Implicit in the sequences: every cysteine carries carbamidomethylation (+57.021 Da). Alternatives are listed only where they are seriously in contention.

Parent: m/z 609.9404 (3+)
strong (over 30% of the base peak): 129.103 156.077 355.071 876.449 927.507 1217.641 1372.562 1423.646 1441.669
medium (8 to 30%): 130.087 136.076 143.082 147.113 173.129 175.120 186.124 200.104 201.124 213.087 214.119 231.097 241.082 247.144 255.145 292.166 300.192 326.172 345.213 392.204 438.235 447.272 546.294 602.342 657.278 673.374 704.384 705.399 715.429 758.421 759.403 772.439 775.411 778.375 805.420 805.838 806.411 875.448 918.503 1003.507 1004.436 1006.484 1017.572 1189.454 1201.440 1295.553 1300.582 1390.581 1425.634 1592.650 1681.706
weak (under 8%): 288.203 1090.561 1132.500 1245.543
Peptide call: no peptide assigned

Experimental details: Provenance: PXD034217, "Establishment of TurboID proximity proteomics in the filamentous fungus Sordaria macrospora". The sample was sourced from Sordaria macrospora. The study establishes TurboID-based proximity labeling (BioID) in the filamentous fungus Sordaria macrospora, using the STRIPAK complex interactor SCI1 as bait. Four biological replicates of a deletion strain complemented with SCI1-TurboID and four of a control strain expressing free TurboID were biotin-boosted, and biotinylated proteins were affinity-enriched and quantified label-free. Conditions of this sample: material: mycelium; medium: Sordaria Westergaard's medium with 50 nM biotin and 40 mg/L arginine; time: 4 days growth; treatment: biotin boost 10 µM, 30 min; extract: biotin affinity purification (Strep-Tactin). Digested with trypsin. Acquisition instrument: Q Exactive HF. Fragment m/z values are singly charged equivalents where a charge could be assigned, and as recorded otherwise.